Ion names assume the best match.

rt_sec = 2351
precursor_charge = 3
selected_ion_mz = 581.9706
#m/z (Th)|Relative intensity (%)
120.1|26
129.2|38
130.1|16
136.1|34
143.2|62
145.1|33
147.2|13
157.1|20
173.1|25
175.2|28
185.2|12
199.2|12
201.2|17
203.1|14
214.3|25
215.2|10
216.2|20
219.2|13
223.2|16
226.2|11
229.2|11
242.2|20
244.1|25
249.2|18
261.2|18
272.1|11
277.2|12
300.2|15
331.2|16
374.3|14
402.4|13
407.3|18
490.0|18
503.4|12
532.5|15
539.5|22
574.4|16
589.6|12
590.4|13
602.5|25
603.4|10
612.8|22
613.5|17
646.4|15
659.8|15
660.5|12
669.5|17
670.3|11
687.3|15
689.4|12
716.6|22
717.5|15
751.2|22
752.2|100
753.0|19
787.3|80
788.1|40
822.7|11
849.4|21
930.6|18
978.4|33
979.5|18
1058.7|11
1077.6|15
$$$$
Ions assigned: 175.2 y(1) +R | 331.2 y(2) +R | 646.4 y(5) +EAD | 602.5 y(11)^2 | 659.8 y(12)^2 +D | 716.6 y(13)^2 +L | 752.2 y(14)^2 +A | 787.3 y(15)^2 +A | 242.2 b(2) +(cam)-IA | 143.2 a(1)
Top hit: (cam)-IAALDSSLAQAEADRR
How sure: 80%
Lower-ranked matches: n/a
Measured neutral mass: 1742.890 Da

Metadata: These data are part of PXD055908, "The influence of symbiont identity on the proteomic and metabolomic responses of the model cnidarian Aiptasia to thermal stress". The sample was taken from Exaiptasia diaphana. Sample details: material: host tissue fraction (symbionts removed). Enzyme: trypsin. Spectra were recorded on Orbitrap Fusion Lumos using HCD fragmentation. Fragments were measured at unit resolution, so match them within 0.5 m/z.